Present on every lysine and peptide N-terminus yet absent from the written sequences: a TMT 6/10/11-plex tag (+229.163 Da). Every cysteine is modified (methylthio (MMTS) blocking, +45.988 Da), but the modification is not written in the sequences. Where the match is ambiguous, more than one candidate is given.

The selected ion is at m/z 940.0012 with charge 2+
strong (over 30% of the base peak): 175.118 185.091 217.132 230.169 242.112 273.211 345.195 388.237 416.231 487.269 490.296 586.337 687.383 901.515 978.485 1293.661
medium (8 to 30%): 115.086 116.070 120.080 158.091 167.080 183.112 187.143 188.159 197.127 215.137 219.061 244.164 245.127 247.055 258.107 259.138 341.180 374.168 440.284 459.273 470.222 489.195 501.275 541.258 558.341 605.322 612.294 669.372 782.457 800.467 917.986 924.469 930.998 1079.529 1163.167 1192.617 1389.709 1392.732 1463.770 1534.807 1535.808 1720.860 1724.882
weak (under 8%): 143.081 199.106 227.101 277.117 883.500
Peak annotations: 175.118 is y1 +R; 490.296 is y4 +TLT; 605.322 is y5 +D; 978.485 is y8 +PFE; 1079.529 is y9 +T; 1192.617 is y10 +L; 1293.661 is y11 +T; 1392.732 is y12 +V; 1463.770 is y13 +A; 1534.807 is y14 +A; 345.195 is b1 +D; 416.231 is b2 +A; 487.269 is b3 +A; 586.337 is b4 +V; 687.383 is b5 +T; 800.467 is b6 +L; 901.515 is b7 +T; 1389.709 is b11; 158.091 is y1-NH3; 259.138 is y2-NH3; 669.372 is b5-H2O; 782.457 is b6-H2O; 883.500 is b7-H2O; 388.237 is a2; 459.273 is a3; 558.341 is a4; 930.998 is p-H2O 2+; 115.086 is internal AA-CO; 143.081 is internal AA; 187.143 is internal TL-CO; 197.127 is internal TL-H2O; 199.106 is internal TP; 215.137 is internal TL; 217.132 is internal PF-CO; 245.127 is internal PF; 277.117 is internal FE; 374.168 is internal PFE; 489.195 is internal PFED; 120.080 is F immonium; 230.169 is tag ion; 1535.808 is y14 iso1
Call: DAAVTLTPFEDTLTR
P(correct): 99%
Modifications: only the fixed ones; Precursor error: -3.1 ppm; Intensity explained: 76%; From protein: Trimeric intracellular cation channel type B (Tmem38b, Q68FV1)

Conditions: The study's record names Mus musculus and Rattus norvegicus. Digestion was done with trypsin. Spectrometer: Q Exactive HF.